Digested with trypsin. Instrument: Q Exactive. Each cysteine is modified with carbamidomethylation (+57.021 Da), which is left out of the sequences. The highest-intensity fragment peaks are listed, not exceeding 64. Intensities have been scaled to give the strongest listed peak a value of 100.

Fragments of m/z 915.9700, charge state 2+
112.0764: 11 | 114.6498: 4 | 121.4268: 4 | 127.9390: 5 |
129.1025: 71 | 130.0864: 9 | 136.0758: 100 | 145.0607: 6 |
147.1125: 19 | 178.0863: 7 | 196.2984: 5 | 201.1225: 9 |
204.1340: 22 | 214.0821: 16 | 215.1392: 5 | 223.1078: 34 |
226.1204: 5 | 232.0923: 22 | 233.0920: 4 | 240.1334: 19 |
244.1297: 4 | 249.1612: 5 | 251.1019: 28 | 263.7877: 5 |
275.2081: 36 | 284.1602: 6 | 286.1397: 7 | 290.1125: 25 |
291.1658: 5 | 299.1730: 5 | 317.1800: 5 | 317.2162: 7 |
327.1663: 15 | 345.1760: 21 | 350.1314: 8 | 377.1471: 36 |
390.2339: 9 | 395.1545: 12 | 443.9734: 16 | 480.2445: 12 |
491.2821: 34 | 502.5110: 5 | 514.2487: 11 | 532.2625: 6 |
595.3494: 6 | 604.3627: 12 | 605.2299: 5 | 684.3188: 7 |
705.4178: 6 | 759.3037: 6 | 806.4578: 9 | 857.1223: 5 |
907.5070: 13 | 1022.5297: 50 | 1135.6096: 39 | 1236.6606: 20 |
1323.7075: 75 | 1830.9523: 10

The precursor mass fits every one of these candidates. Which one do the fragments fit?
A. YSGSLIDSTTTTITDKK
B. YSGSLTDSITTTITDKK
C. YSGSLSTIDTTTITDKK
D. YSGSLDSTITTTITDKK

C, YSGSLSTIDTTTITDKK.

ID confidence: 0.99
Ions assigned:
ion	m/z
y1-H2O	129.1025
y1-NH3	130.0864
Imm-Y	136.0758
int SG	145.0607
y1	147.1125
int SL	201.1225
int SGS-H2O	214.0821
int TI	215.1392
a2	223.1078
int SGS	232.0923
b2-H2O	233.0920
int DK	244.1297
b2	251.1019
y2	275.2081
b3-H2O	290.1125
int TDK-H2O	327.1663
int TDK	345.1760
b4-H2O	377.1471
y3	390.2339
b4	395.1545
y4	491.2821
y5	604.3627
y6	705.4178
y7	806.4578
y8	907.5070
y9	1022.5297
y10	1135.6096
y11	1236.6606
y12	1323.7075